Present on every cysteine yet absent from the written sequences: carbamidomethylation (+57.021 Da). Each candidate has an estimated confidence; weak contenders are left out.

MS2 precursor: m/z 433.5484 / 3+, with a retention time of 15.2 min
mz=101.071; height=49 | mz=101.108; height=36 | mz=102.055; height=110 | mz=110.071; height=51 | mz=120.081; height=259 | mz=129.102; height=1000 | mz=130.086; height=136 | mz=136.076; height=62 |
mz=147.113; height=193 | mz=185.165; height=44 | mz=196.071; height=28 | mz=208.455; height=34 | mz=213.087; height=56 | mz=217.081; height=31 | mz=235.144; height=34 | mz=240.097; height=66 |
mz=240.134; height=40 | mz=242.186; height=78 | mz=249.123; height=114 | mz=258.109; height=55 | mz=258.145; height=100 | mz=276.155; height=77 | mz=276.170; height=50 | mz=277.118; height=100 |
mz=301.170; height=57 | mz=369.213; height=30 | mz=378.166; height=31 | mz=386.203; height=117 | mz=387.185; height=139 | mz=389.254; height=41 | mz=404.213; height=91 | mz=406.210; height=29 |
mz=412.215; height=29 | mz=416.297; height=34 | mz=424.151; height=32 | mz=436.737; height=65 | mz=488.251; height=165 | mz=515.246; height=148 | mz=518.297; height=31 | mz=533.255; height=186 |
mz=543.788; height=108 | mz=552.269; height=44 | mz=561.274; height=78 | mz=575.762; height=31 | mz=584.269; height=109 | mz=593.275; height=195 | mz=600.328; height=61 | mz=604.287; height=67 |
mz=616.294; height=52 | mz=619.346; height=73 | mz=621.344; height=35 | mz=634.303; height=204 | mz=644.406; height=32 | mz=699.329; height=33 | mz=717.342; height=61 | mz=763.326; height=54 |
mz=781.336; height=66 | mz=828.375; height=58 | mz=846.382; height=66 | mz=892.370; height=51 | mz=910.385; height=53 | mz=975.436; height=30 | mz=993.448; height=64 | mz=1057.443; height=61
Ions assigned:
mz,ion
147.113,y_1 +K
276.155,y_2 +E
404.213,y_3 +Q
533.255,y_4 +E
634.303,y_5 +T
781.336,y_6 +M[+15.9949]
910.385,y_7 +E
1057.443,y_8 +F
593.275,y_9(2+) +K
242.186,b_2 +LK
389.254,b_3 +F
518.297,b_4 +E
129.102,y_1-H2O
130.086,y_1-NH3
258.145,y_2-H2O
386.203,y_3-H2O
387.185,y_3-NH3
515.246,y_4-H2O
616.294,y_5-H2O
717.342,y_6-CH4SO
763.326,y_6-H2O
846.382,y_7-CH4SO
892.370,y_7-H2O
993.448,y_8-CH4SO
561.274,y_9-CH4SO(2+)
584.269,y_9-H2O(2+)
412.215,parent-CH4SO(3+)
240.097,EQ-H2O internal
249.123,FE-CO internal
258.109,EQ internal
276.170,KF internal
277.118,FE internal
424.151,FEM[+15.9949] internal
101.071,Imm-Q
101.108,Imm-K
102.055,Imm-E
120.081,Imm-F
Possible identities:
  LKFEM[+15.9949]TEQEK (0.99)
Chemical formula: C56H91N13O20S
Mass error: +0.7 ppm
Cleavages seen: 9 of 9
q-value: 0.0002
Residues whose order the peaks leave open: none

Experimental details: Sample source (organism): Homo sapiens. Sample details: material: right atrium biopsy; clinical group: mitral valve regurgitation; fraction: 6. Digestion enzyme: trypsin. Acquisition: HCD on Q Exactive.